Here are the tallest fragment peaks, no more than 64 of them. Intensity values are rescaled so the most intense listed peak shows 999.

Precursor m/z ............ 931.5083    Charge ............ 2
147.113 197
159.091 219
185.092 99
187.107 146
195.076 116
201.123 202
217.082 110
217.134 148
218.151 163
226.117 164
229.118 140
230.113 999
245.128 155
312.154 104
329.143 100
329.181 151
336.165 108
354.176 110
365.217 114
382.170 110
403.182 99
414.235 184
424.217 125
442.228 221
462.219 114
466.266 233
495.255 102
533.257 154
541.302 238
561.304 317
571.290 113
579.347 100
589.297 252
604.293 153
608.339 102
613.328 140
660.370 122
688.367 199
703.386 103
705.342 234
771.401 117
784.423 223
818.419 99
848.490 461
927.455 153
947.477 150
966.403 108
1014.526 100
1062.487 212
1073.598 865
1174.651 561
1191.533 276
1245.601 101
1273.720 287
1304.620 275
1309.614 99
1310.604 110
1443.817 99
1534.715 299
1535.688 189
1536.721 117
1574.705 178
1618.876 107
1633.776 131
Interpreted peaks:
147.113 y1
218.151 y2
365.217 y3
466.266 y4
579.347 y5
848.490 y8
1073.598 y10
1174.651 y11
1273.720 y12
1443.817 y14
245.128 b2
589.297 b6
688.367 b7
1014.526 b10
201.123 y2-NH3
571.290 b6-H2O
771.401 b8-H2O
217.134 a2
561.304 a6
660.370 a7
329.143 internal PSSG
424.217 internal TPQP
442.228 internal PSSGL
495.255 internal PQPTA
541.302 internal PSSGLV
608.339 internal PQPTAL
Best match: FPSSGLVTPQPTALTFAK
Posterior probability: 99%
Modifications: none | Molecular formula: C87H136N20O25 | Cleavages seen: 11 of 17
Probable co-eluting peptide: TQVTELEDELTAAEDAK/2 at m/z 931.94, with b2 230.113, b3 329.181, y4 462.219, y5 533.257, y6 604.293, y7 705.342, y11 1191.533, y12 1304.620, y14 1534.715, y15 1633.776

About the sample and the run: Taxon: Rattus norvegicus. The study asks how the activated GLP-1 receptor in pancreatic beta cells links to mitochondrial remodelling. Anti-FLAG co-immunoprecipitates from rat INS-1 832/3 cells stably expressing SNAP/FLAG-tagged human GLP-1R were analysed by label-free LC-MS/MS to define receptor interactors under vehicle versus brief agonist stimulation. Sample details: material: beta cell line (insulinoma cells); extract: anti-FLAG co-immunoprecipitate, on-bead tryptic digest. The peptides come from proteins digested with trypsin. Fragment spectra were generated by HCD and measured on Q Exactive.